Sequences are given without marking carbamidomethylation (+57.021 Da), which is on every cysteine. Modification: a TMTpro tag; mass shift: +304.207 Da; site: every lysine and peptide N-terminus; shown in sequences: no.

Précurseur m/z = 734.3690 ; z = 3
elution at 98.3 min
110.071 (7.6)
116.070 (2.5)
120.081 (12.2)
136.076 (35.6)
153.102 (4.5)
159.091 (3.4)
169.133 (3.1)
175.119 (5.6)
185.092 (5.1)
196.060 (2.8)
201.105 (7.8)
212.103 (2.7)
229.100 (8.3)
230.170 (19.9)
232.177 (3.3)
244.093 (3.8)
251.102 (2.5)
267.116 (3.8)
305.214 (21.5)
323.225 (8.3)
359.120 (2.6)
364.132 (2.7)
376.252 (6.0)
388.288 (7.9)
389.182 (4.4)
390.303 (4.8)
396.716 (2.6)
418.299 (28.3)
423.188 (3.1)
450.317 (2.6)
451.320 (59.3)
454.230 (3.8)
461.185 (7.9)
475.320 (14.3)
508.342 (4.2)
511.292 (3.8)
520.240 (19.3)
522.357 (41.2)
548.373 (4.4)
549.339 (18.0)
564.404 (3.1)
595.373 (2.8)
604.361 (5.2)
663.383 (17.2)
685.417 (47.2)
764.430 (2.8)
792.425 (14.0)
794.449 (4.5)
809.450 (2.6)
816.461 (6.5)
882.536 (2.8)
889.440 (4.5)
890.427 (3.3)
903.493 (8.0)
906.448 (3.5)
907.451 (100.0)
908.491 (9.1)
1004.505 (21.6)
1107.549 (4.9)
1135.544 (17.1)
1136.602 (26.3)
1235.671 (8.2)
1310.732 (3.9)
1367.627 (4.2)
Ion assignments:
  451.320 y1 +K
  522.357 y2 +A
  685.417 y3 +Y
  816.461 y4 +M
  903.493 y5 +S
  418.299 b1 +L
  549.339 b2 +M
  663.383 b3 +N
  792.425 b4 +E
  907.451 b5 +D
  1004.505 b6 +P
  1135.544 b7 +M
  889.440 b5-H2O
  890.427 b5-NH3
  1367.627 b9-H2O
  390.303 a1
  764.430 a4
  1107.549 a7
  201.105 PM-CO internal
  229.100 PM internal
  244.093 NE internal
  251.102 YS internal
  359.120 NED internal
  136.076 immonium Y
  305.214 whole tag
Possible sequences:
#1 LMNEDPMYSMYAK	0.99
PTMs: only the fixed ones
Formula: C85[13C]14H155N17[15N]4O28S3
Calculated mass: 2200.0864 Da
Precursor mass error: -0.5 ppm
Backbone bonds with an ion: 12 of 12
From protein: Signal transducing adapter molecule 1 (Stam, P70297)
Species: Mus musculus
Precursor neutral mass: 2200.085 Da
Residues whose order the peaks leave open: none

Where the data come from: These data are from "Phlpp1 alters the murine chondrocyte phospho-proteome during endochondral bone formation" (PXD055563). Species: Mus musculus. Digestion enzyme: trypsin. Spectra were acquired on Orbitrap Fusion Lumos.